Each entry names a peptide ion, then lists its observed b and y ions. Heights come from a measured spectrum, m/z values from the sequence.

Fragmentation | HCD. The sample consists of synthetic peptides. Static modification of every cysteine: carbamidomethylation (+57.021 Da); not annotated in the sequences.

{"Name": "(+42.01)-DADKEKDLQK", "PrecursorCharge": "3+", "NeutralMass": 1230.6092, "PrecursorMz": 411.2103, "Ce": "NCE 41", "mz_values": [147.1128, 229.0819, 275.1714, 344.1089, 388.2554, 422.6878, 444.7611, 502.2746, 503.2824, 537.7931, 601.2464, 631.3774, 760.4199, 844.3683, 888.5149], "intensity_values": [100, 26, 40, 3, 41, 3, 26, 33, 68, 20, 7, 37, 39, 4, 3], "label": ["y(1)", "b(2)", "y(2)", "b(3)", "y(3)", "b(7)^2", "y(7)^2", "y(8)^2", "y(4)", "y(9)^2", "b(5)", "y(5)", "y(6)", "b(7)", "y(7)"]}

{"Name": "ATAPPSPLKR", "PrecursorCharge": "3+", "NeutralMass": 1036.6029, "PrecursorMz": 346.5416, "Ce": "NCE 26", "mz_values": [173.0921, 175.1190, 257.1790, 300.6950, 349.2214, 397.7478, 433.2664, 483.7902, 513.3508, 600.3828, 697.4355, 794.4883], "intensity_values": [10, 3, 3, 2, 18, 100, 11, 1, 9, 6, 48, 3], "label": ["b(2)", "y(1)", "y(4)^2", "y(5)^2", "y(6)^2", "y(7)^2", "y(8)^2", "y(9)^2", "y(4)", "y(5)", "y(6)", "y(7)"]}

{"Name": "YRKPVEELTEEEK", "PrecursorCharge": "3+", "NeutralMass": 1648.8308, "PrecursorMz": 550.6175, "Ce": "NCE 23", "mz_values": [147.1128, 273.1634, 276.1554, 318.1478, 322.6976, 374.6898, 387.2189, 405.1980, 439.2111, 448.2667, 451.7402, 503.7324, 508.2822, 534.2406, 558.8060, 623.3273, 635.2883, 644.3879, 665.8405, 687.8486, 743.8910, 748.3723, 752.3699, 773.4304, 877.4149, 902.4730, 1006.4575], "intensity_values": [35, 2, 98, 6, 39, 8, 36, 12, 3, 8, 58, 5, 82, 17, 19, 32, 61, 13, 4, 100, 10, 31, 36, 8, 21, 5, 14], "label": ["y(1)", "b(4)^2", "y(2)", "y(5)^2", "b(5)^2", "y(6)^2", "b(6)^2", "y(3)", "y(7)^2", "b(3)", "b(7)^2", "y(8)^2", "b(8)^2", "y(4)", "b(9)^2", "b(10)^2", "y(5)", "b(5)", "y(11)^2", "b(11)^2", "y(12)^2", "y(6)", "b(12)^2", "b(6)", "y(7)", "b(7)", "y(8)"]}

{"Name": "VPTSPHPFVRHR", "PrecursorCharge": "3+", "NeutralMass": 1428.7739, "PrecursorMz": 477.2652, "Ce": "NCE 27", "mz_values": [175.1190, 197.1284, 406.2379, 474.7674, 523.2938, 566.8098, 617.3336, 665.8600, 811.4686], "intensity_values": [8, 8, 8, 6, 38, 48, 100, 61, 3], "label": ["y(1)", "b(2)", "y(6)^2", "y(7)^2", "y(8)^2", "y(9)^2", "y(10)^2", "y(11)^2", "y(6)"]}

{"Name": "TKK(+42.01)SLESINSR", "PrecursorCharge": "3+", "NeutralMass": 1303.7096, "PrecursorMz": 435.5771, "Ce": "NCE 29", "mz_values": [175.1190, 230.1499, 245.1426, 262.1510, 288.6586, 300.6894, 365.2107, 376.1939, 400.2554, 408.7267, 487.2875, 489.2780, 576.3100, 600.3715, 602.3383, 705.3526, 729.4141, 816.4462, 818.4366], "intensity_values": [9, 9, 2, 13, 2, 2, 4, 100, 5, 3, 17, 31, 98, 15, 3, 24, 6, 10, 2], "label": ["y(1)", "b(2)", "y(4)^2", "y(2)", "y(5)^2", "b(5)^2", "b(6)^2", "y(3)", "b(3)", "b(7)^2", "b(4)", "y(4)", "y(5)", "b(5)", "y(10)^2", "y(6)", "b(6)", "b(7)", "y(7)"]}

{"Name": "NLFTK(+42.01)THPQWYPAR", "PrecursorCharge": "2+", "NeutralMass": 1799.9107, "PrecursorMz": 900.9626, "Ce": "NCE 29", "mz_values": [175.1190, 228.1343, 343.2088, 375.2027, 476.2504, 506.2722, 663.3411, 692.3515, 713.8649, 747.4036, 787.3992, 820.4100, 843.9412, 884.4625, 917.4628, 1054.5217, 1155.5695, 1295.6531, 1325.6749, 1426.7227, 1458.7164, 1573.7910], "intensity_values": [8, 18, 23, 12, 3, 15, 11, 5, 20, 3, 28, 3, 5, 18, 100, 32, 37, 4, 14, 25, 4, 12], "label": ["y(1)", "b(2)", "y(3)", "b(3)", "b(4)", "y(4)", "y(10)^2", "y(5)", "y(11)^2", "b(6)", "y(12)^2", "y(6)", "y(13)^2", "b(7)", "y(7)", "y(8)", "y(9)", "b(10)", "y(10)", "y(11)", "b(11)", "y(12)"]}